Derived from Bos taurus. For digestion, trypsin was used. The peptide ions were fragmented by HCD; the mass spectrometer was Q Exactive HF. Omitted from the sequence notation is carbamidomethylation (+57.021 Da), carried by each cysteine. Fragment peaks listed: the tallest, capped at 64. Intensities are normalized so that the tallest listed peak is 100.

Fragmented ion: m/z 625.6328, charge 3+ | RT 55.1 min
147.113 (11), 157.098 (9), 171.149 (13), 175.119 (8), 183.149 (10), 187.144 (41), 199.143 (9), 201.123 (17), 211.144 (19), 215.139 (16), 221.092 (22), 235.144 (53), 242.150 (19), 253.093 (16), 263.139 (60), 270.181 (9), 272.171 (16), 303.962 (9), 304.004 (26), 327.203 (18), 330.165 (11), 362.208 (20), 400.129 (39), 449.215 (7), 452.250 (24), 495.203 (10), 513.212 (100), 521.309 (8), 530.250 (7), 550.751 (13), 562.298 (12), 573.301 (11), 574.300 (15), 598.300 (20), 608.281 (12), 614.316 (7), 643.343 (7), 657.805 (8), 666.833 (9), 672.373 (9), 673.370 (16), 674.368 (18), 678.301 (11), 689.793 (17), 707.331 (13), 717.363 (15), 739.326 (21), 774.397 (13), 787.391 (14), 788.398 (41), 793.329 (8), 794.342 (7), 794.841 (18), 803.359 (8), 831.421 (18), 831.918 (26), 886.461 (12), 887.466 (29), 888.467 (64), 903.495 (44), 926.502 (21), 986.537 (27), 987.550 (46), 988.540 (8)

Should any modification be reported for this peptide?
Yes, list oxidation on M15.

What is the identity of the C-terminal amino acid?
R, arginine.

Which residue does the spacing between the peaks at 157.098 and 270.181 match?
Gap: 113.083 | Match: leucine or isoleucine (L/I) | Residue mass: 113.084

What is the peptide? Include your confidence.
GVIQVYDLGHDGQGM[+15.9949]NR, probability 99%

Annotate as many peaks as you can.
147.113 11 none
157.098 9 b2+
171.149 13 none
175.119 8 y1+
183.149 10 none
187.144 41 none
199.143 9 none
201.123 17 none
211.144 19 none
215.139 16 none
221.092 22 none
235.144 53 none
242.150 19 none
253.093 16 none
263.139 60 none
270.181 9 b3+
272.171 16 none
303.962 9 none
304.004 26 none
327.203 18 none
330.165 11 none
362.208 20 none
400.129 39 none
449.215 7 none
452.250 24 none
495.203 10 none
513.212 100 none
521.309 8 none
530.250 7 none
550.751 13 y10++
562.298 12 none
573.301 11 none
574.300 15 none
598.300 20 none
608.281 12 none
614.316 7 none
643.343 7 b6-NH3+
657.805 8 none
666.833 9 none
672.373 9 none
673.370 16 none
674.368 18 none
678.301 11 y6+
689.793 17 y12++
707.331 13 y13-CH4SO++
717.363 15 none
739.326 21 y13++
774.397 13 none
787.391 14 none
788.398 41 none
793.329 8 y7+
794.342 7 none
794.841 18 y14-NH3++
803.359 8 y14++
831.421 18 none
831.918 26 none
886.461 12 none
887.466 29 none
888.467 64 none
903.495 44 none
926.502 21 none
986.537 27 none
987.550 46 none
988.540 8 none
Looks chimeric with: VYVVDVATEPR [z=2] - b2+ 263.14, y2+ 272.17, b3+ 362.21, y5+ 573.30, y6+ 672.37, y7+ 787.39, y8+ 886.46